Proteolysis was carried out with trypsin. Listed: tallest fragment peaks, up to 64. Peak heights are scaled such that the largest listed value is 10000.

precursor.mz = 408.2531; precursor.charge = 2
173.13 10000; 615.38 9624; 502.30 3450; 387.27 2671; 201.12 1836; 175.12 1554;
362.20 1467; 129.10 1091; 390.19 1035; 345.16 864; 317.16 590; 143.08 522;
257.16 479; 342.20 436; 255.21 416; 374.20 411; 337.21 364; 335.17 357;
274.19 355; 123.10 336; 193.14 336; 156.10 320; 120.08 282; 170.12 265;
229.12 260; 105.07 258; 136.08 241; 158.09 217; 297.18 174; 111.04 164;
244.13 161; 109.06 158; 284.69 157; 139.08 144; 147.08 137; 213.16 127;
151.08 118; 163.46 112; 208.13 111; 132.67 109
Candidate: SILDIVR
Conf.: 0.99
Modifications: none
Bonds covered: 5 of 6
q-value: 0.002
Assigned peaks: a2 (173.13), y5 (615.38), y4 (502.30), y3 (387.27), b2 (201.12), y1 (175.12), y2-NH3 (257.16), internal-ILD (342.20), y2 (274.19), internal-LD (229.12), y1-NH3 (158.09)